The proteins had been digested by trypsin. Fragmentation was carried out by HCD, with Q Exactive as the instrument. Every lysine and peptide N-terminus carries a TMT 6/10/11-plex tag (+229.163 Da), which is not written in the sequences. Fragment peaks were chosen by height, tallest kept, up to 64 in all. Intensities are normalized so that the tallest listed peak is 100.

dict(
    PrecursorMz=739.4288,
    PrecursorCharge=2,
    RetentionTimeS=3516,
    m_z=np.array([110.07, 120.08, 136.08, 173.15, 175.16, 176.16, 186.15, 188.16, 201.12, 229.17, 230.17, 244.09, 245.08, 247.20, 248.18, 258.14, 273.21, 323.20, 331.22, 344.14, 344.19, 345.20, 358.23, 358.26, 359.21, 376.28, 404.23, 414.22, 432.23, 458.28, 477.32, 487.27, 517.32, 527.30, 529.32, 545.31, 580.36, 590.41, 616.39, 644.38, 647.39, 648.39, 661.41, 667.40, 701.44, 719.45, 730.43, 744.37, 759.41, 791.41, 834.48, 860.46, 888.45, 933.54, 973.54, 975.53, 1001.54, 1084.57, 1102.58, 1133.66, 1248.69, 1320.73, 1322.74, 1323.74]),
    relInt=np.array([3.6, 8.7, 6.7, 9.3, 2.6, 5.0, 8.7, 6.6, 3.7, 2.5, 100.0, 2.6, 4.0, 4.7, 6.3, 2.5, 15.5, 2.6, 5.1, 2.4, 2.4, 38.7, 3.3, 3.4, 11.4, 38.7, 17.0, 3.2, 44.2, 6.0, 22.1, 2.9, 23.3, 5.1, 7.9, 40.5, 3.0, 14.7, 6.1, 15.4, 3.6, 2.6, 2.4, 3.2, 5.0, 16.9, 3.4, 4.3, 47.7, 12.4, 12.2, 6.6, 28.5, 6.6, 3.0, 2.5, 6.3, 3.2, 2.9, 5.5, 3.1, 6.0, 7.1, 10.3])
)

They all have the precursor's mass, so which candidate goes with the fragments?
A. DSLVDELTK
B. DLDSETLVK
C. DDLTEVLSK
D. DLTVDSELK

Answer: A
Counting the matched b and y ions gives 15 for A, 5 for B, 4 for C and 6 for D.

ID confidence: 0.99
Peak identities:
230.17 → cleaved tag
759.41 → b5
432.23 → b2
545.31 → b3
345.20 → b1
376.28 → y1
888.45 → b6
517.32 → a3
477.32 → y2
404.23 → a2
719.45 → y4
644.38 → b4
590.41 → y3
834.48 → y5
933.54 → y6
860.46 → a6
1001.54 → b7
616.39 → a4
1133.66 → y8
527.30 → b3-H2O
701.44 → y4-H2O
245.08 → internal DE
201.12 → internal SL
358.26 → y1-H2O
730.43 → prec-H2O++
1084.57 → b8-H2O
414.22 → b2-H2O
973.54 → a7
1102.58 → b8
344.14 → internal VDE